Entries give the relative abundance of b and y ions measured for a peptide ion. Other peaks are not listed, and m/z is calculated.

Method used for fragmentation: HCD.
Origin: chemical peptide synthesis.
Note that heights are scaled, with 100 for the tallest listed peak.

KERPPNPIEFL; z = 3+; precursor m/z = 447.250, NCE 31
[410.23,100] [b7^2+]
[132.10,93] [y1]
[722.39,83] [b6]
[531.29,76] [b9^2+]
[466.77,55] [b8^2+]
[1061.57,37] [b9]
[361.70,37] [b6^2+]
[279.17,26] [y2]
[604.82,18] [b10^2+]
[414.25,9] [b3]
[932.53,8] [b8]

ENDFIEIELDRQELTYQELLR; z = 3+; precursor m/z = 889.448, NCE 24
[1024.54,100] [y16^2+]
[1081.08,55] [y17^2+]
[903.47,40] [y14^2+]
[960.02,39] [y15^2+]
[1212.13,22] [y19^2+]
[1154.61,20] [y18^2+]
[838.95,14] [y13^2+]
[922.50,11] [y7]
[782.41,9] [y12^2+]
[359.12,7] [b3]
[506.19,7] [b4]
[821.45,7] [y6]
[724.90,6] [y11^2+]
[1035.58,6] [y8]
[619.27,5] [b5]
[658.39,5] [y5]
[244.09,4] [b2]
[816.38,3] [b13^2+]
[1269.15,3] [y20^2+]
[530.33,2] [y4]
[748.31,2] [b6]
[175.12,1] [y1]
[1164.63,1] [y9]
[1292.68,1] [y10]
[288.20,1] [y2]
[751.86,1] [b12^2+]
[401.29,1] [y3]
[461.75,1] [y7^2+]
[411.23,1] [y6^2+]
[1631.75,1] [b13]

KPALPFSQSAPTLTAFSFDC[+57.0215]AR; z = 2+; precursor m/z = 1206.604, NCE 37
[1385.65,100] [y12]
[406.19,80] [y3]
[410.28,56] [b4]
[1543.72,33] [y14]
[226.15,25] [b2]
[1456.69,25] [y13]
[297.19,25] [b3]
[1074.47,22] [y9]
[175.12,21] [y1]
[902.38,20] [y7]
[1758.81,17] [y16]
[973.42,14] [y8]
[1288.60,10] [y11]
[1187.55,9] [y10]
[755.31,9] [y6]
[668.28,8] [y5]

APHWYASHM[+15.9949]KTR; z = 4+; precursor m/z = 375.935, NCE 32
[175.12,100] [y1]
[404.26,41] [y3]
[444.88,28] [y10^3+]
[276.17,24] [y2]
[598.29,22] [y9^2+]
[388.20,21] [y6^2+]
[505.25,20] [y8^2+]
[344.68,20] [y5^2+]
[551.30,20] [y4]
[423.72,19] [y7^2+]
[846.43,18] [y7]
[477.23,14] [y11^3+]
[306.16,12] [b3]
[1009.49,8] [y8]
[169.10,6] [b2]

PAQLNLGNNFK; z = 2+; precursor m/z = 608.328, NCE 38
[147.11,100] [y1]
[297.16,93] [b3]
[169.10,79] [b2]
[579.29,58] [y5]
[692.37,35] [y6]
[294.18,27] [y2]
[522.27,25] [y4]
[919.50,24] [y8]
[806.42,24] [y7]
[1118.60,17] [y10]
[408.22,15] [y3]

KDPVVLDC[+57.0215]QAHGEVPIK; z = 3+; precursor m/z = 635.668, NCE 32
[147.11,100] [y1]
[357.25,87] [y3]
[733.38,78] [y13^2+]
[831.44,61] [y15^2+]
[244.13,57] [b2]
[627.30,48] [y11^2+]
[683.84,37] [y12^2+]
[642.38,27] [y6]
[774.88,25] [b14^2+]
[725.34,23] [b13^2+]
[456.32,23] [y4]
[782.91,18] [y14^2+]
[1253.59,18] [y11]
[850.48,15] [y8]
[767.43,15] [b7]
[1366.68,14] [y12]
[260.20,13] [y2]
[539.32,13] [b5]
[888.95,12] [y16^2+]
[1138.57,11] [y10]
[823.40,10] [b15^2+]
[440.25,10] [b4]
[978.54,7] [y9]
[390.22,6] [y7^2+]
[1126.56,6] [b10]

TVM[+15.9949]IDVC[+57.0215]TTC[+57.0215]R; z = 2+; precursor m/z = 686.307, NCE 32
[911.37,100] [y7]
[1024.46,66] [y8]
[697.28,51] [y5]
[796.34,47] [y6]
[348.16,34] [b3]
[1171.49,26] [y9]
[201.12,24] [b2]
[537.24,17] [y4]
[436.20,9] [y3]
[586.25,7] [y9^2+]
[175.12,7] [y1]
[576.27,5] [b5]
[335.15,5] [y2]

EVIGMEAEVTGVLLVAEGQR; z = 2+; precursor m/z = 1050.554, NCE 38
[1142.65,100] [y11]
[175.12,96] [y1]
[1041.61,73] [y10]
[229.12,55] [b2]
[1241.72,52] [y12]
[360.20,51] [y3]
[560.28,41] [y5]
[885.52,38] [y8]
[1441.80,38] [y14]
[1370.76,26] [y13]
[659.35,15] [y6]
[772.43,14] [y7]
[489.24,11] [y4]
[530.26,9] [b5]
[399.22,9] [b4]
[342.20,9] [b3]

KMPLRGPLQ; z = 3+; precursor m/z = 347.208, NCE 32
[147.08,100] [y1]
[342.20,84] [b6^2+]
[260.14,13] [b2]
[313.69,9] [b5^2+]
[390.73,6] [b7^2+]
[683.40,5] [b6]
[683.42,5] [y6]
[447.27,5] [b8^2+]

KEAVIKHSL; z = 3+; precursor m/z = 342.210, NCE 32
[110.07,100] [Imm-H]
[356.19,97] [y3]
[484.29,59] [y4]
[132.10,44] [y1]
[219.13,31] [y2]
[597.37,27] [y5]
[329.18,23] [b3]
[258.14,18] [b2]
[299.19,10] [y5^2+]
[696.44,9] [y6]
[348.72,6] [y6^2+]
[767.48,3] [y7]
[448.76,3] [y8^2+]
[669.43,2] [b6]

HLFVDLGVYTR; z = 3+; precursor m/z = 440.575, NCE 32
[439.23,100] [y3]
[595.32,80] [y5]
[612.31,62] [b5]
[251.15,55] [b2]
[175.12,30] [y1]
[538.30,26] [y4]
[398.22,20] [b3]
[276.17,19] [y2]
[782.42,14] [b7]
[497.29,14] [b4]
[708.40,7] [y6]
[306.66,3] [b5^2+]
[220.12,3] [y3^2+]
[725.40,2] [b6]
[269.65,2] [y4^2+]

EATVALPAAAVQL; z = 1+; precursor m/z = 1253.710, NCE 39
[302.13,100] [b3]
[201.09,97] [b2]
[401.20,64] [b4]
[472.24,61] [b5]
[260.16,37] [y2]
[669.39,10] [y7]
[359.23,8] [y3]
[585.32,7] [b6]
[132.10,5] [y1]
[430.27,2] [y4]

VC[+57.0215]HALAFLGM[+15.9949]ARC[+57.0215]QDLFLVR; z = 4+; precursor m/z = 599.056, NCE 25
[741.37,100] [y12^2+]
[799.39,31] [b7]
[534.34,29] [y4]
[652.32,25] [b6]
[797.91,23] [y13^2+]
[873.90,20] [b15^2+]
[532.28,18] [y13^3+]
[639.34,13] [y10^2+]
[581.29,13] [b5]
[581.30,13] [y14^3+]
[387.27,10] [y3]
[712.86,10] [y11^2+]
[871.45,9] [y14^2+]
[969.50,9] [b9]
[647.42,8] [y5]
[456.74,7] [b8^2+]
[930.44,7] [b16^2+]
[400.20,7] [b7^2+]
[485.25,7] [b9^2+]
[912.48,6] [b8]
[494.58,6] [y12^3+]
[906.97,5] [y15^2+]
[468.20,4] [b4]
[582.93,4] [b15^3+]
[274.19,4] [y2]
[890.51,4] [y7]
[603.82,3] [y9^2+]
[475.58,3] [y11^3+]
[260.11,2] [b2]
[816.38,2] [b14^2+]
[175.12,2] [y1]
[267.67,2] [y4^2+]